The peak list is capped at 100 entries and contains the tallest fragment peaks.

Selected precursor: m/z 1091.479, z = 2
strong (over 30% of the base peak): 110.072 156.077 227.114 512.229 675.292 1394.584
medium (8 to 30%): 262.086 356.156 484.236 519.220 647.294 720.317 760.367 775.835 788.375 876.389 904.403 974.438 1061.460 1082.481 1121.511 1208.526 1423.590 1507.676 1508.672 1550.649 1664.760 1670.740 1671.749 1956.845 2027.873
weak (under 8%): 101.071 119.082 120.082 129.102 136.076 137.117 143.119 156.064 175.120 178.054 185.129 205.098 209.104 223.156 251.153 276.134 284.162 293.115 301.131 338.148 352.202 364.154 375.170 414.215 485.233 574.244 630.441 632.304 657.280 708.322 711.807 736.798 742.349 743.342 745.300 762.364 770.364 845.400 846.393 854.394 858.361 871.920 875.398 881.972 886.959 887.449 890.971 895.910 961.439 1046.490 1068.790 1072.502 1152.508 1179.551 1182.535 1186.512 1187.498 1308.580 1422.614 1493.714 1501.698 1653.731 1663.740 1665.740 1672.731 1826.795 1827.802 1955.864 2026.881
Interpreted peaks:
y1 +H 156.077
y2 +A 227.114
y3 +E 356.156
y4 +Y 519.220
y5 +I 632.304
y6 +Q 760.367
y7 +D 875.398
y9 +GE 1061.460
y10 +F 1208.526
y12 +GE 1394.584
y13 +L 1507.676
y14 +Y 1670.740
y15++ +H 904.403
b2 +TC[Carbamidomethyl] 262.086
b3 +L 375.170
b4 +H 512.229
b5 +Y 675.292
b6 +L 788.375
b7 +G 845.400
b8 +E 974.438
b9 +F 1121.511
b12 +GED 1422.614
b12++ 711.807
b13 +Q 1550.649
b13++ 775.835
b14 +I 1663.740
b15 +Y 1826.795
b16 +E 1955.864
b17 +A 2026.881
y2-H2O 209.104
y3-H2O 338.148
y6-H2O 742.349
y6-NH3 743.342
y7-NH3 858.361
y14-NH3 1653.731
b5-H2O 657.280
b6-H2O 770.364
a4 484.236
a5 647.294
parent-H2O++ 1082.481
internal FG 205.098
internal LH-CO 223.156
internal LH 251.153
internal YE 293.115
internal HY 301.131
internal LHY 414.215
internal C[Carbamidomethyl]LHY 574.244
imm Q 101.071
imm H 110.072
imm F 120.082
imm Y 136.076
y13 isotope 1508.672
y14 isotope 1671.749
b15 isotope 1827.802
b17 isotope 2027.873
Best candidate: TC[Carbamidomethyl]LHYLGEFGEDQIYEAH
Posterior probability: 99%
Modifications: carbamidomethylation on C2
Formula: C97H136N24O32S
Calculated monoisotopic mass: 2180.9473 Da
Matched intensity: 80%
Organism: Homo sapiens
Observed mass: 2180.943 Da
Stretches of unproven order: T1-C2, G10-E11

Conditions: Derived from Homo sapiens. Fragmentation used: HCD.